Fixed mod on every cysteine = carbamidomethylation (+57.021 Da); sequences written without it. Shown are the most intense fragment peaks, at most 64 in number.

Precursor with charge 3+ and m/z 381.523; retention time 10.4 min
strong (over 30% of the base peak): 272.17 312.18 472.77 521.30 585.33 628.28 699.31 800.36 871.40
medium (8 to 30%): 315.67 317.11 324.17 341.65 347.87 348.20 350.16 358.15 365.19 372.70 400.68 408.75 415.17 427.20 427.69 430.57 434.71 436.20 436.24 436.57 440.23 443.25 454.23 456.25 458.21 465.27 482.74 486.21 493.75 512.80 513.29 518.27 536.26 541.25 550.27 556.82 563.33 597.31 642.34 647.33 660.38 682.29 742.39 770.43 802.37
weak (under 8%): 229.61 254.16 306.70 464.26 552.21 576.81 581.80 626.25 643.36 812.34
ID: ASIATASNDHR (firm, 99%)
Modified residues: none
Molecular formula: C45H75N17O18
Calculated monoisotopic mass: 1141.5476 Da
Explained intensity: 36%
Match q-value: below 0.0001
Order not fixed by the main ion series: S2-I3, H10-R11
Peak assignments:
y2 312.18
int. SND 317.11
y6-NH3++ 341.65
y6++ 350.16
y7++ 400.68
y3 427.20
y8-NH3++ 427.69
y8++ 436.20
y10++ 536.26
y4 541.25
y5 628.28
y6-NH3 682.29
y6 699.31
y7 800.36
y8 871.40

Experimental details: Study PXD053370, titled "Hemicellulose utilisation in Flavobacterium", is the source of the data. This sample is of Flavobacterium sp. F52 origin. Sample details: strain: DSM2064 (UW101); material: whole cells; medium: minimal A medium with xyloglucan. Digestion was done with trypsin. Run on Orbitrap Fusion.